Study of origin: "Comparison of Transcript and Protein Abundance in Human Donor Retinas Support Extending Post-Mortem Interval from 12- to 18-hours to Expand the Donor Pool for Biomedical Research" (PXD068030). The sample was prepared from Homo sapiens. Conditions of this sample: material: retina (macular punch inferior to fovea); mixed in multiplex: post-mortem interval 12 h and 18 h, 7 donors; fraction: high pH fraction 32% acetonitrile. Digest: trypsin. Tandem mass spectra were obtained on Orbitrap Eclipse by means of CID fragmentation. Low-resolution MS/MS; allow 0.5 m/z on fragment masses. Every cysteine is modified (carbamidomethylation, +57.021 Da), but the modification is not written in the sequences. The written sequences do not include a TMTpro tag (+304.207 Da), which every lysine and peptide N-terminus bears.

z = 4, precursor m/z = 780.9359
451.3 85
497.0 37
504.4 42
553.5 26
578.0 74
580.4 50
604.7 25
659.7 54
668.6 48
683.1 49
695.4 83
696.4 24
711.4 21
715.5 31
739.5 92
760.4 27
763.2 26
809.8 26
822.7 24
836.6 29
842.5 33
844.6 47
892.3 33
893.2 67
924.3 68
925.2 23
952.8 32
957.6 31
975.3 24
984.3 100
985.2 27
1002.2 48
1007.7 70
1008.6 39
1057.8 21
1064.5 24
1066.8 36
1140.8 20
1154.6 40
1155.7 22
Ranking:
* LAIIEYM[Oxidation]PLLAGQLGVEFFDEK [fairly confident]
Chemical formula: C134[13C]14H232N26[15N]4O40S
Measured neutral mass: 3119.714 Da
Stretches of unproven order: L1-I4, P8-L10, A11-L14
Assignments: 451.3 is y1, 580.4 is y2, 695.4 is y3, 696.4 is y3 M+1, 715.5 is b4, 822.7 is y12^2, 842.5 is y4, 844.6 is b5, 924.3 is b14^2, 952.8 is b15^2, 975.3 is y15-18^2, 984.3 is y15^2, 1002.2 is b16^2, 1007.7 is b6, 1008.6 is b6 M+1, 1057.8 is y16^2 or b17-18^2, 1066.8 is b17^2, 1154.6 is b7, 1155.7 is b7 M+1